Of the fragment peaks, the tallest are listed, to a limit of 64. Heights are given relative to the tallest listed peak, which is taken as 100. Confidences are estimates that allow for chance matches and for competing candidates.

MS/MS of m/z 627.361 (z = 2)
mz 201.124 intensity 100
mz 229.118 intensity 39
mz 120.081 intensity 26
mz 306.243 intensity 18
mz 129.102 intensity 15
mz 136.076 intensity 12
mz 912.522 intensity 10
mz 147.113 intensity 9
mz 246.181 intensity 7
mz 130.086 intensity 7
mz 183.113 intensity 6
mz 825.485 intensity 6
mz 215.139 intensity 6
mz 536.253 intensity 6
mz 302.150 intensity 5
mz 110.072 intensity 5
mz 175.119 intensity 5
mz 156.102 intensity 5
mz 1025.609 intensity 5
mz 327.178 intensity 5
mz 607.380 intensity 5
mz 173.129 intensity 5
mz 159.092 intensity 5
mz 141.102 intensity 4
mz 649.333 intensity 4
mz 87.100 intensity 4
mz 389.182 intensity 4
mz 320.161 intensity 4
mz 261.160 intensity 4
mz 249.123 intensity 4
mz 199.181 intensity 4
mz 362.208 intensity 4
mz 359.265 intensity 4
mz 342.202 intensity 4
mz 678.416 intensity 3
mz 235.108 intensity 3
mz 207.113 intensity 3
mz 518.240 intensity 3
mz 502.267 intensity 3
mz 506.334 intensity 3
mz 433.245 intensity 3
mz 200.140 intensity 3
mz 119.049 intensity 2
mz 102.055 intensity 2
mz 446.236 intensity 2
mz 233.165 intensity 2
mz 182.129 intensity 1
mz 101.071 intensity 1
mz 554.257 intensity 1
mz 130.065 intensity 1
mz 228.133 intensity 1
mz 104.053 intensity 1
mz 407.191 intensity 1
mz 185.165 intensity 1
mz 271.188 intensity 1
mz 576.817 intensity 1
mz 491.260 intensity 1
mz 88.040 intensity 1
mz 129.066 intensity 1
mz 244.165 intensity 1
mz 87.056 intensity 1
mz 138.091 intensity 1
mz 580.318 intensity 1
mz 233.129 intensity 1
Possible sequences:
#1 DILSFATFLVK, probability 99%
PTMs: none; Calculated monoisotopic mass: 1252.7067 Da; Explained intensity: 68%
Identified fragments:
ion	m/z
y1	147.11
y2	246.18
y3	359.27
y4	506.33
y5	607.38
y6	678.42
y7	825.49
y8	912.52
y9	1025.61
b2	229.12
b3	342.20
y1-H2O	129.10
y1-NH3	130.09
a1	88.04
a2	201.12
internal-SF-CO	207.11
internal-FL-CO	233.17
internal-SF	235.11
internal-TF	249.12
internal-FL	261.16
internal-FAT-H2O	302.15
internal-FAT	320.16
internal-TFL	362.21
internal-SFAT	407.19
internal-ATFL	433.25
immonium F	120.08

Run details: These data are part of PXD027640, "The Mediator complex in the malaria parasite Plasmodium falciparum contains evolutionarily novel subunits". Species of origin: Plasmodium falciparum 3D7. The sample: strain: 3D7; genotype: PfMed31 HA-tagged; treatment: bait: PfMed31-HA. Digestion was done with trypsin. The measurements were made on Q Exactive.